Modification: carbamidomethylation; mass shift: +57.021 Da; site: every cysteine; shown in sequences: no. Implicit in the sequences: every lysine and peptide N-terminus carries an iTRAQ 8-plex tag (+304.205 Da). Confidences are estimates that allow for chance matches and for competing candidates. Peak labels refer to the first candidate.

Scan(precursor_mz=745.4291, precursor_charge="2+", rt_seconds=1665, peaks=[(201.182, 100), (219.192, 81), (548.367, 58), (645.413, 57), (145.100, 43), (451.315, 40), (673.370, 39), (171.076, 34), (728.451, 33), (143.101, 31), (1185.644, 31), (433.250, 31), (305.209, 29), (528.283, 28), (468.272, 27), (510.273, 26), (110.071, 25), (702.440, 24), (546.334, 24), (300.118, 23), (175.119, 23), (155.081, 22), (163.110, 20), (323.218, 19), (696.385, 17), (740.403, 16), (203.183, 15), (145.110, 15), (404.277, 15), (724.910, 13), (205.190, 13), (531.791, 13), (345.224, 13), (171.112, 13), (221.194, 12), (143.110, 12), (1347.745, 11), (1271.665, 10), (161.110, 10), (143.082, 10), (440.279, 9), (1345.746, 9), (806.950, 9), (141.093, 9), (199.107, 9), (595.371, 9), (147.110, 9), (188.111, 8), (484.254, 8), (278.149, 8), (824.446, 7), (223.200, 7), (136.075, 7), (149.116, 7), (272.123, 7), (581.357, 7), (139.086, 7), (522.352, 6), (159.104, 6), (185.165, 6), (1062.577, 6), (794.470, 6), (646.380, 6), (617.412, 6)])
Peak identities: 136.08: imm. Y; 440.28: a1+; 451.32: y1+; 468.27: b1+; 581.36: b2+; 595.37: y3+; 696.39: b3+; 794.47: y5+; 824.45: b4+
Hits:
1) YLDQAGSK (prob. 90%)
Theoretical neutral mass: 1488.8398 Da | Error: +2.6 ppm | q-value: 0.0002 | Precursor neutral mass: 1488.844 Da

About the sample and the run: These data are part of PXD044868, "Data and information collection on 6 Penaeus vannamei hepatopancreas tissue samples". The material is from Penaeus vannamei. Recorded for this sample: material: hepatopancreas; treatment: white spot syndrome virus infection; time: 12 h post infection. Peptides were produced with trypsin as the protease. Tandem mass spectra were obtained on Q Exactive HF.